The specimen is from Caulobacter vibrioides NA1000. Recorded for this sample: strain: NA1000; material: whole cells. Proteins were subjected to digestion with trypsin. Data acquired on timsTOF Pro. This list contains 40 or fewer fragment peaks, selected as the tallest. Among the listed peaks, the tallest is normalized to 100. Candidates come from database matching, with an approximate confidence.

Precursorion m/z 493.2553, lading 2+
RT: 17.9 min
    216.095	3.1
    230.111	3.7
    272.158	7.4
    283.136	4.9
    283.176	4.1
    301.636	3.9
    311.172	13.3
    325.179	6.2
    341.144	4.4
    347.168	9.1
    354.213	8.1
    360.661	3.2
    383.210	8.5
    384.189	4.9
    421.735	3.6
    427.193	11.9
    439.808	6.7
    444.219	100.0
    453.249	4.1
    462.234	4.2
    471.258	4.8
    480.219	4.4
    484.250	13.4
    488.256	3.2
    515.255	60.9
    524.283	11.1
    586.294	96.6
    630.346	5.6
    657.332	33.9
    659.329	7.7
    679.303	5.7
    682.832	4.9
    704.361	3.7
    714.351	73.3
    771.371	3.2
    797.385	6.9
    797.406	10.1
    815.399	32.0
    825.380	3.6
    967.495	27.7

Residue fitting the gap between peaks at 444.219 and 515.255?
Taking the difference yields 71.036, in agreement with alanine (A), residue mass 71.037.

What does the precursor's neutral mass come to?
The m/z less the proton mass (1.00728), all multiplied by 2, is 984.496 Da.

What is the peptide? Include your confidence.
GLTGAAAPGDR (firm, 99%)

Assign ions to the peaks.
272.158 b3 | 311.172 b4-H2O | 341.144 int APGD | 347.168 y3 | 427.193 y4-NH3 | 444.219 y4 | 453.249 b6-H2O | 471.258 b6 | 484.250 precursor-H2O++ | 515.255 y5 | 524.283 b7-H2O | 586.294 y6 | 657.332 y7 | 714.351 y8 | 797.385 y9-H2O | 815.399 y9

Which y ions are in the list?
y3, y4, y5, y6, y7, y8 and y9.

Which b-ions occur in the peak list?
b3 and b6.

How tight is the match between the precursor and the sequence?
The mass error is -2.8 ppm, as the calculated m/z is 493.2567.

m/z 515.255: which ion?
The signal at m/z 515.255 is annotated y5: the last 5 residues (APGDR), charge 1+.